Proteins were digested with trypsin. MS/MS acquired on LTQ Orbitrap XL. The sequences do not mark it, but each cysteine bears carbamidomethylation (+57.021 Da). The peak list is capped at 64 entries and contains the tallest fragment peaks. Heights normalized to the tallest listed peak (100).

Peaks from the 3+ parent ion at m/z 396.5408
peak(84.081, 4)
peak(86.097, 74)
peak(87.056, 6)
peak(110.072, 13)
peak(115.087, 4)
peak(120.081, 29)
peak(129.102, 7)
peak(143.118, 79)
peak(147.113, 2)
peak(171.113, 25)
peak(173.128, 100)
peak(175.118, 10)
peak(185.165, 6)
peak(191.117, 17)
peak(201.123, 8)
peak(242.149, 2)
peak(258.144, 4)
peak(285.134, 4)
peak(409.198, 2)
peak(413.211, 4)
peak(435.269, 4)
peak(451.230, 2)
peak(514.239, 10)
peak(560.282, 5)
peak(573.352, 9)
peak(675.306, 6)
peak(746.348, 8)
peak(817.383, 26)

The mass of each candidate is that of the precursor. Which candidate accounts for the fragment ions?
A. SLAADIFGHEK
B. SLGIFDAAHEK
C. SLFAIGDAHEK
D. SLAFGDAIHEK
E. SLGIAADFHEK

The peptide is SLGIAADFHEK (E).

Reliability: secure
Peak annotations: 147.113 -> y(1), 413.211 -> y(3), 560.282 -> y(4), 675.306 -> y(5), 746.348 -> y(6), 817.383 -> y(7), 409.198 -> y(7)++, 201.123 -> b(2), 258.144 -> b(3), 129.102 -> y(1)-H2O, 173.128 -> a(2), 143.118 -> internal-LG-CO, 171.113 -> internal-LG, 242.149 -> internal-GIA, 285.134 -> internal-FH, 84.081 -> immonium K-NH3, 86.097 -> immonium L/I, 110.072 -> immonium H, 120.081 -> immonium F